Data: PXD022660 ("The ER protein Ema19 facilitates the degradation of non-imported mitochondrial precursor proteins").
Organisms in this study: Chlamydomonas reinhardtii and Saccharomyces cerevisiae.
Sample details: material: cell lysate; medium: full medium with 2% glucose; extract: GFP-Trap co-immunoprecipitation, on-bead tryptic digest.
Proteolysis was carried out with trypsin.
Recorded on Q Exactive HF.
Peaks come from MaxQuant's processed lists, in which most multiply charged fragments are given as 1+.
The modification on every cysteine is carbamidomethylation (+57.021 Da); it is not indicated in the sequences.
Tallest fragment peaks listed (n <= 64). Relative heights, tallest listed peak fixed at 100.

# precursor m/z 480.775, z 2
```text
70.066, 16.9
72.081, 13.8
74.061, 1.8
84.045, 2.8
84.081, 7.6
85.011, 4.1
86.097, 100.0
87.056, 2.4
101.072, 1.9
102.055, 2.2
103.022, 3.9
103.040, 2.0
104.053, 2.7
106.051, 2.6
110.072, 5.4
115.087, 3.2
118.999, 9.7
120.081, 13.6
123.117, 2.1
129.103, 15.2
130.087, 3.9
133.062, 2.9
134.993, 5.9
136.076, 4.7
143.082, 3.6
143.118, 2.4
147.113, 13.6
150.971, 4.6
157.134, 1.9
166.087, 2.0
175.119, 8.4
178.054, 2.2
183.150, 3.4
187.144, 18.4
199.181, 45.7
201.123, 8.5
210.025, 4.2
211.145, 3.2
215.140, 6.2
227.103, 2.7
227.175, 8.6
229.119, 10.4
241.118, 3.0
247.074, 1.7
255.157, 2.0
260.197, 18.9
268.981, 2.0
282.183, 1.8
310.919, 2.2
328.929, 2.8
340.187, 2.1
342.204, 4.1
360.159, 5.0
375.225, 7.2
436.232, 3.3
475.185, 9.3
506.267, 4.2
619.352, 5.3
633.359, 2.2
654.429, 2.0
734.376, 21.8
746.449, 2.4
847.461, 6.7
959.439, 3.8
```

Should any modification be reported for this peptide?
No, there is none to report.

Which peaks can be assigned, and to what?
y1 +K at 147.113, y2 +L at 260.197, y3 +D at 375.225, y4 +M at 506.267, y5 +L at 619.352, y6 +D at 734.376, y7 +L at 847.461, b2 +LL at 227.175, b3 +D at 342.204, y1-H2O at 129.103, y1-NH3 at 130.087, a2 at 199.181, internal-LD-CO at 201.123, internal-LD at 229.119, internal-MD at 247.074, internal-DLM at 360.159, internal-DLMD at 475.185, immonium K-NH3 at 84.081, immonium L/I at 86.097, immonium M at 104.053

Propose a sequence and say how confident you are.
LLDLMDLK
Est. probability: 99%
Runners-up: none in contention

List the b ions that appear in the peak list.
b2 and b3.

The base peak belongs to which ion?
Assignment for m/z 86.097: immonium L/I, i.e. the immonium ion of leucine or isoleucine.